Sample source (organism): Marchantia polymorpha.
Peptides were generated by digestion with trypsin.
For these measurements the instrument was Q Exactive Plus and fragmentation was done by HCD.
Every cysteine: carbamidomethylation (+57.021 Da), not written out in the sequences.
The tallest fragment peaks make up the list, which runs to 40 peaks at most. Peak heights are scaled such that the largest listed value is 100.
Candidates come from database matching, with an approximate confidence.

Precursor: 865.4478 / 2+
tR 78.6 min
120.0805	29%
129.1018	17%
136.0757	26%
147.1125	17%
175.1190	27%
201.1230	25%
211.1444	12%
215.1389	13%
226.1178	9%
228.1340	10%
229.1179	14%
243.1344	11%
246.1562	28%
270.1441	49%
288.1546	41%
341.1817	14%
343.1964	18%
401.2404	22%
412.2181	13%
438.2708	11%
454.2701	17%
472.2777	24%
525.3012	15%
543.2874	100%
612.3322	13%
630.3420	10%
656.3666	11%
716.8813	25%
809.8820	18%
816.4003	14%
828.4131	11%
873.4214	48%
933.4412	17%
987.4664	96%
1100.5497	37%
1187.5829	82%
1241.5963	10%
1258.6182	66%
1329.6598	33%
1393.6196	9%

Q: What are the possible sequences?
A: SSILAASINGCIPAEAR (confidence 0.99)

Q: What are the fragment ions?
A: {"175.1190": "y1", "246.1562": "y2", "543.2874": "y5", "656.3666": "y6", "816.4003": "y7", "873.4214": "y8", "987.4664": "y9", "1100.5497": "y10", "1187.5829": "y11", "1258.6182": "y12", "1329.6598": "y13", "288.1546": "b3", "401.2404": "b4", "472.2777": "b5", "630.3420": "b7", "1241.5963": "y12-NH3", "270.1441": "b3-H2O", "454.2701": "b5-H2O", "525.3012": "b6-H2O", "612.3322": "b7-H2O", "201.1230": "internal SI", "211.1444": "internal IP", "228.1340": "internal IN", "343.1964": "internal LAAS"}

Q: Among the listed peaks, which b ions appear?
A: b3, b4, b5 and b7.

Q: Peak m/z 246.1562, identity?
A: m/z 246.1562 is y2: the last 2 residues (AR), charge 1+.

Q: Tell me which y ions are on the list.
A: y1, y2, y5, y6, y7, y8, y9, y10, y11, y12 and y13.